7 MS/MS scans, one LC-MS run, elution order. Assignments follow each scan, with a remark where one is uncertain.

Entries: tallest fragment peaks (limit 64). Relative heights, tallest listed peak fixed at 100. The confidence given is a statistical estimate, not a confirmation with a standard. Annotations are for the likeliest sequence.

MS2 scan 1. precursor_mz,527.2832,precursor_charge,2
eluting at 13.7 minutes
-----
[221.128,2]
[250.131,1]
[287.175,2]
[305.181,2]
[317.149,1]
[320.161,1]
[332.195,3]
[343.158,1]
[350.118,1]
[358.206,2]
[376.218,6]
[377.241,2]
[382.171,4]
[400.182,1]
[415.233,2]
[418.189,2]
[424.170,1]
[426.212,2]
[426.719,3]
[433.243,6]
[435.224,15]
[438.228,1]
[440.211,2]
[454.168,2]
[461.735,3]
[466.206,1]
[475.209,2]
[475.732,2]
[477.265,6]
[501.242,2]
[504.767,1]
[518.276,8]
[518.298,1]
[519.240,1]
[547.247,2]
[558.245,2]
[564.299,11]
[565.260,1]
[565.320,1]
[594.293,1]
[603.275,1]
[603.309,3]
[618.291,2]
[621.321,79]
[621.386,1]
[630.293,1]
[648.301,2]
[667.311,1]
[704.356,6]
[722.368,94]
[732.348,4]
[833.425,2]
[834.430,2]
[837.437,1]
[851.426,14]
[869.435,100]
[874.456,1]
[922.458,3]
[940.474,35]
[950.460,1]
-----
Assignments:
| m/z | ion |
|---|---|
| 869.435 | y9 |
| 722.368 | y8 |
| 621.321 | y7 |
| 940.474 | y10 |
| 435.224 | y9(2+) |
| 851.426 | y9-H2O |
| 564.299 | y6 |
| 518.276 | parent-H2O(2+) |
| 433.243 | b4 |
| 477.265 | y5 |
| 704.356 | y8-H2O |
| 376.218 | y4 |
| 461.735 | y10-H2O(2+) |
| 922.458 | y10-H2O |
| 332.195 | b3 |
| 603.309 | y7-H2O |
| 305.181 | y3 |
| 287.175 | y3-H2O |
| 358.206 | y4-H2O |
| 426.212 | y9-H2O(2+) |
| 415.233 | b4-H2O |
| 320.161 | int. AFT |
First choice: LAFTGSTATGK
Confidence: 50%
Other contenders: IAFTGSTATGK (50%)
I/L variants: identical fragment masses.

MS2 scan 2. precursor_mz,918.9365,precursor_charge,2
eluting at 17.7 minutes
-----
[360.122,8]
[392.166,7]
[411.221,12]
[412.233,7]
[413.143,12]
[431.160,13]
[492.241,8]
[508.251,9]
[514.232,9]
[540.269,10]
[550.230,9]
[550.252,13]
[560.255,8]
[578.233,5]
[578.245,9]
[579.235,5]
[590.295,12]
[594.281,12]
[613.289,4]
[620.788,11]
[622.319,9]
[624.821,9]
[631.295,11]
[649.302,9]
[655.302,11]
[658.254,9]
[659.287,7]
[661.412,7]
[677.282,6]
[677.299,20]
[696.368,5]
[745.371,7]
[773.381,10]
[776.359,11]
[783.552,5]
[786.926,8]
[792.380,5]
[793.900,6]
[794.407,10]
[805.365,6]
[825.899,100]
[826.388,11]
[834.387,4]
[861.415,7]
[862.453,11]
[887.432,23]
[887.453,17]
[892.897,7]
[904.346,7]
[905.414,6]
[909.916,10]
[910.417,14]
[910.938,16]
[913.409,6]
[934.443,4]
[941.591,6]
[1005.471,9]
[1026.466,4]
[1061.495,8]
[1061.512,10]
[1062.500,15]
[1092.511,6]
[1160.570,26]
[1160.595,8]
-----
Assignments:
| m/z | ion |
|---|---|
| 825.899 | y14(2+) |
| 1160.570 | y10 |
| 677.299 | b6 |
| 910.417 | parent-NH3(2+) |
| 431.160 | b4 |
| 411.221 | y3 |
| 413.143 | b4-H2O |
| 776.359 | b7 |
| 794.407 | y14-CH4SO(2+) M+1 |
| 909.916 | parent-H2O(2+) |
| 540.269 | y4 |
| 514.232 | b5-CH4SO |
| 550.230 | a5 |
| 649.302 | b12(2+) |
| 1061.495 | y9 |
| 392.166 | int. PM(+15.99)F |
| 659.287 | b6-H2O |
| 861.415 | y15(2+) |
| 793.900 | y14-CH4SO(2+) |
| 905.414 | y7 |
| 578.233 | b5 |
First choice: DAPM(+15.99)FVVGVNHNEYTK
Confidence: 98%
Molecular formula: C81H121N21O26S; Theoretical neutral mass: 1835.8512 Da; Mass error: +3.9 ppm; Bonds covered: 9 of 15

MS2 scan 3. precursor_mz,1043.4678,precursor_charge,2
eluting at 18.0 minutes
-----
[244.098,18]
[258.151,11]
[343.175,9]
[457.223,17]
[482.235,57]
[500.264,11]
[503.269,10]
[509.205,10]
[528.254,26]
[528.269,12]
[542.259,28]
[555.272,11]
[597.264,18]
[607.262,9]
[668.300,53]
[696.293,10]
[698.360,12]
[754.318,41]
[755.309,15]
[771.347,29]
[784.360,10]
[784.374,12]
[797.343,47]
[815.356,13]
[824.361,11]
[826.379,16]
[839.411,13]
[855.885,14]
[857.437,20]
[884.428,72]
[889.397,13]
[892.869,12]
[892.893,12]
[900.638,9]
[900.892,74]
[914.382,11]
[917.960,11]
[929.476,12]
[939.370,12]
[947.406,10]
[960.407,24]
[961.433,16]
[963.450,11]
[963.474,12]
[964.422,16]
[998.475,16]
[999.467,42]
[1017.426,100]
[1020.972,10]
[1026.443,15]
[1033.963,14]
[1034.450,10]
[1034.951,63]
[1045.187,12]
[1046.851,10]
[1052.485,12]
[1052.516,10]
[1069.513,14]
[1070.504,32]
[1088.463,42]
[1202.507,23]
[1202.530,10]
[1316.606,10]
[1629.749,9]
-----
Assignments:
| m/z | ion |
|---|---|
| 1017.426 | y9 |
| 900.892 | y17(2+) |
| 884.428 | b8 |
| 1034.951 | parent-NH3(2+) |
| 482.235 | y4 |
| 668.300 | y6 |
| 797.343 | y7 |
| 1088.463 | y10 |
| 754.318 | b7-NH3 |
| 771.347 | b7 |
| 528.254 | b5 |
| 960.407 | y8 |
| 1202.507 | y11 |
| 597.264 | y5 |
| 457.223 | b4 |
| 998.475 | b9 |
| 1069.513 | b10 |
| 815.356 | y15(2+) |
| 1052.485 | b10-NH3 |
| 500.264 | a5 |
| 1034.450 | parent-H2O(2+) |
| 343.175 | b3 |
First choice: WVGNANELNAGYEADGYSR
Confidence: 99%
Molecular formula: C90H128N26O32; Theoretical neutral mass: 2084.9188 Da; Mass error: +1.1 ppm; Bonds covered: 13 of 18

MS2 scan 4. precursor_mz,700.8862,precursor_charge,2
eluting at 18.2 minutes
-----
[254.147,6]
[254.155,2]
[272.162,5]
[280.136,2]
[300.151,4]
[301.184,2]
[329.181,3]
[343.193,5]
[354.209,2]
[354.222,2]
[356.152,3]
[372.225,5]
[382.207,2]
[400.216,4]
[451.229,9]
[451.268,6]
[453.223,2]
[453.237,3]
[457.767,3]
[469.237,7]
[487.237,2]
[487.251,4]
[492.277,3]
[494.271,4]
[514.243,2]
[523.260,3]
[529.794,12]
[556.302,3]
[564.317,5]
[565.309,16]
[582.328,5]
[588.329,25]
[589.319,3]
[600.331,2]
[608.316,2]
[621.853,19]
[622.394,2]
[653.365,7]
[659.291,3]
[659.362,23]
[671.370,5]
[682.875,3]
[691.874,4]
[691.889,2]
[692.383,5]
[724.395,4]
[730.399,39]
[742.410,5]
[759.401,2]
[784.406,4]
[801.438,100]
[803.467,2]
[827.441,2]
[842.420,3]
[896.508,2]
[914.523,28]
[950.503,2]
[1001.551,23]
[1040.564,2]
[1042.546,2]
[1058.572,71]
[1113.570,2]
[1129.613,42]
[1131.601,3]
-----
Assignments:
| m/z | ion |
|---|---|
| 801.438 | y7 |
| 1058.572 | y10 |
| 1129.613 | y11 |
| 730.399 | y6 |
| 914.523 | y8 |
| 588.329 | y4 |
| 1001.551 | y9 |
| 659.362 | y5 |
| 621.853 | y12(2+) |
| 565.309 | y11(2+) |
| 529.794 | y10(2+) |
| 653.365 | b8-H2O |
| 469.237 | b6-H2O |
| 451.268 | y3 |
| 254.147 | b3-H2O |
| 372.225 | a5 |
| 692.383 | parent-NH3(2+) |
| 671.370 | b8 |
| 582.328 | b7-H2O |
| 272.162 | b3 |
| 742.410 | b9 |
| 343.193 | b4 |
| 784.406 | y7-NH3 |
| 724.395 | b9-H2O |
| 691.874 | parent-H2O(2+) |
| 400.216 | b5 |
| 487.251 | b6 |
| 329.181 | int. SIAG |
| 556.302 | y11-H2O(2+) |
| 457.767 | y8(2+) |
| 492.277 | y9-H2O(2+) |
| 382.207 | b5-H2O |
| 1040.564 | y10-H2O |
| 1113.570 | b12 |
| 600.331 | b7 |
| 950.503 | b11 |
First choice: ASIAGSIAAAHYIR
Confidence: 99%
Molecular formula: C62H101N19O18; Theoretical neutral mass: 1399.7572 Da; Mass error: +0.5 ppm; Bonds covered: 11 of 13

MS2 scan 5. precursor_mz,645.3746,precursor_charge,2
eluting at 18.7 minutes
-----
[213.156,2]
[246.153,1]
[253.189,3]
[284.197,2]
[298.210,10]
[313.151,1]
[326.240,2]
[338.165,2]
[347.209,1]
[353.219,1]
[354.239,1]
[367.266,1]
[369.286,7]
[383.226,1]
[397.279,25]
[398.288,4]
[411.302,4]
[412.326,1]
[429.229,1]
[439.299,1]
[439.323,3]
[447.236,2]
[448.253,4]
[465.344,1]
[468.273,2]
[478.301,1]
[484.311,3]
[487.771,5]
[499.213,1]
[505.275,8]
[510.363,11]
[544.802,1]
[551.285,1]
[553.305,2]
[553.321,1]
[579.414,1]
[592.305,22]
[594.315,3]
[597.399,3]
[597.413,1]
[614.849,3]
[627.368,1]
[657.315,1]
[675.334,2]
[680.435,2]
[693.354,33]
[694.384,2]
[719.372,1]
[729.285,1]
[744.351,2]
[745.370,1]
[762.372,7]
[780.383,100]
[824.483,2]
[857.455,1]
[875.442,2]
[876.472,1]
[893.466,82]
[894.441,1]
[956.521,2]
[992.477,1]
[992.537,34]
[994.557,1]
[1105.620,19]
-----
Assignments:
| m/z | ion |
|---|---|
| 780.383 | y8 |
| 893.466 | y9 |
| 992.537 | y10 |
| 693.354 | y7 |
| 397.279 | b4 |
| 592.305 | y6 |
| 1105.620 | y11 |
| 510.363 | b5 |
| 298.210 | b3 |
| 505.275 | y5 |
| 762.372 | y8-H2O |
| 369.286 | a4 |
| 487.771 | y10-H2O(2+) |
| 448.253 | y4 |
| 597.399 | b6 |
| 875.442 | y9-H2O |
| 447.236 | y9(2+) |
| 675.334 | y7-H2O |
| 680.435 | b7-H2O |
| 824.483 | b9-H2O |
| 553.321 | y11(2+) |
| 347.209 | y3 |
| 544.802 | y11-NH3(2+) |
| 246.153 | y2 |
First choice: AIIVLSTSGTTAR
Confidence: 99%
Molecular formula: C55H100N16O19; Theoretical neutral mass: 1288.7351 Da; Mass error: -0.3 ppm; Bonds covered: 10 of 12

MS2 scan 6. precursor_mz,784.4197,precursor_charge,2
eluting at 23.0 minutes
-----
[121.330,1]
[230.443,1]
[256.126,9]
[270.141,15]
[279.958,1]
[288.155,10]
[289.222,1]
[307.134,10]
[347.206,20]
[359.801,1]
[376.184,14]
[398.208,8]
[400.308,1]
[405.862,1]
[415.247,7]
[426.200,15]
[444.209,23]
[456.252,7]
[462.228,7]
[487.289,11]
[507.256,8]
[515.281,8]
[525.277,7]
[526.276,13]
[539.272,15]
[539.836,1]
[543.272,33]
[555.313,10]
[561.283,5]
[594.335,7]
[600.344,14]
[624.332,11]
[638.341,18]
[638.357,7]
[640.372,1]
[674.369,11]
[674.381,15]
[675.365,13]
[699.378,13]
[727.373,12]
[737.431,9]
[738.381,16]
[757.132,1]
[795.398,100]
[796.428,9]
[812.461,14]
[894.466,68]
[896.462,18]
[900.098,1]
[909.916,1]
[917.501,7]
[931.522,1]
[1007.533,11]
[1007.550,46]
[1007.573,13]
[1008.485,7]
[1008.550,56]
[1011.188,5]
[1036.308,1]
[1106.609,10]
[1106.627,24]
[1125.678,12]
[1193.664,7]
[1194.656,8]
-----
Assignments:
| m/z | ion |
|---|---|
| 795.398 | y7 |
| 894.466 | y8 |
| 1008.550 | y9 M+1 |
| 1007.550 | y9 |
| 543.272 | b6-H2O |
| 1106.627 | y10 |
| 444.209 | b5-H2O |
| 738.381 | y6 |
| 270.141 | b3-H2O |
| 812.461 | b9-H2O |
| 674.369 | b7 |
| 288.155 | b3 |
| 398.208 | y7(2+) |
| 462.228 | b5 |
| 917.501 | b10 |
| 1193.664 | y11 |
| 561.283 | b6 |
First choice: SSISSVLVGSEALYR
Confidence: 99%
Molecular formula: C68H114N18O24; Theoretical neutral mass: 1566.8253 Da; Mass error: -0.3 ppm; Bonds covered: 8 of 14

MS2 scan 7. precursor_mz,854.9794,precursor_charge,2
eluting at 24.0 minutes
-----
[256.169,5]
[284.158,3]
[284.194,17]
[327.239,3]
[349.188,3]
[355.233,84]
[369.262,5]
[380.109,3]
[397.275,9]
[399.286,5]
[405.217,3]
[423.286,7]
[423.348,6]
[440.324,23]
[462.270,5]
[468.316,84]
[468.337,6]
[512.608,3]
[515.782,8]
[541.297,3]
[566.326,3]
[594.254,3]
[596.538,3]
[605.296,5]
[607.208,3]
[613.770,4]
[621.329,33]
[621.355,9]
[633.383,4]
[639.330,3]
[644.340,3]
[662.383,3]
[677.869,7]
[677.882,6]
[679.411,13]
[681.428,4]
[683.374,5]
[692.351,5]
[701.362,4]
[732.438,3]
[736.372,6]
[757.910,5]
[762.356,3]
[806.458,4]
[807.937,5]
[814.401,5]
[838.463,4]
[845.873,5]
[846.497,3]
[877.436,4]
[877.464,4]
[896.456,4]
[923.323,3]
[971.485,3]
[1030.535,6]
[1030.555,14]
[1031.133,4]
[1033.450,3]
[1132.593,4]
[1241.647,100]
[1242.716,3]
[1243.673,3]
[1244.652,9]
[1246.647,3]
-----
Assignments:
| m/z | ion |
|---|---|
| 1241.647 | y12 |
| 355.233 | b4 |
| 468.316 | b5 |
| 621.329 | y12(2+) |
| 440.324 | a5 |
| 284.194 | b3 |
| 1030.555 | y10 |
| 679.411 | b7 |
| 515.782 | y10(2+) |
| 677.869 | y13(2+) |
| 462.270 | y4 |
| 349.188 | y3 |
| 327.239 | a4 |
| 662.383 | b7-NH3 |
First choice: VIAAIPNPSDVVAISSR
Confidence: 90%
Molecular formula: C75H129N21O24; Theoretical neutral mass: 1707.9519 Da; Mass error: -4.5 ppm; Bonds covered: 6 of 16

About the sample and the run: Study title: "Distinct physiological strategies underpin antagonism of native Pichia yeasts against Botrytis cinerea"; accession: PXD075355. Organisms in this study: Pichia kudriavzevii and Pichia kluyveri. Conditions of this sample: material: cells from culture; treatment: mono-culture. Protease for the digest: trypsin. The mass spectrometer used for acquisition was timsTOF Pro.